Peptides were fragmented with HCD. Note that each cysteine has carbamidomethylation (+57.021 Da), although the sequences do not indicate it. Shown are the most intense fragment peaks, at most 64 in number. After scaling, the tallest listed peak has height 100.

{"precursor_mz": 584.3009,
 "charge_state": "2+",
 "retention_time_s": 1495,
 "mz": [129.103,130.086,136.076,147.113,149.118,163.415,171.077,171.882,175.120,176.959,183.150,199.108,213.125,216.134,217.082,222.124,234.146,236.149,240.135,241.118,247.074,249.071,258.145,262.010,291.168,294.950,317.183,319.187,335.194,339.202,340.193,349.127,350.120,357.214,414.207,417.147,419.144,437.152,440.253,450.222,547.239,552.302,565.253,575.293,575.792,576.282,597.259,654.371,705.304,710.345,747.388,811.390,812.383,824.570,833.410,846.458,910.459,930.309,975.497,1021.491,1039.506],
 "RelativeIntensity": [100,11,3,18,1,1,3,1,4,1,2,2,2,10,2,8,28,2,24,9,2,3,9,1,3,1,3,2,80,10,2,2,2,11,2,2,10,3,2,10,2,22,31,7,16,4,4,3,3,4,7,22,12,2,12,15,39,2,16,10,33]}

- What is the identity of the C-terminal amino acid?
  K = lysine.

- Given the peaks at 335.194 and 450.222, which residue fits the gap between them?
  The two peaks differ by 115.028; this matches aspartate (D), residue mass 115.027.

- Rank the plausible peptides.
  KEVTLM[Oxidation]DTSK, 99%

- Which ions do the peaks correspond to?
  m/z 129.103: y1-H2O
m/z 335.194: y3
m/z 910.459: y8
m/z 1039.506: y9
m/z 234.146: y2
m/z 240.135: b2-H2O
m/z 811.390: y7
m/z 552.302: precursor-CH4SO^2
m/z 147.113: y1
m/z 975.497: y9-CH4SO
m/z 575.792: precursor-NH3^2
m/z 846.458: y8-CH4SO
m/z 833.410: b7
m/z 357.214: b3
m/z 130.086: y1-NH3
m/z 1021.491: b9
m/z 450.222: y4
m/z 216.134: y2-H2O
m/z 339.202: b3-H2O
m/z 241.118: b2-NH3
m/z 258.145: b2
m/z 575.293: precursor-H2O^2
m/z 747.388: y7-CH4SO
m/z 710.345: y6
m/z 597.259: y5
m/z 317.183: y3-H2O
m/z 440.253: b4-H2O
m/z 217.082: internal-DT

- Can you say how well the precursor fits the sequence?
  The calculated m/z is 584.2999, so the error is +1.7 ppm.

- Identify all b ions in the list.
  b2, b3, b7 and b9.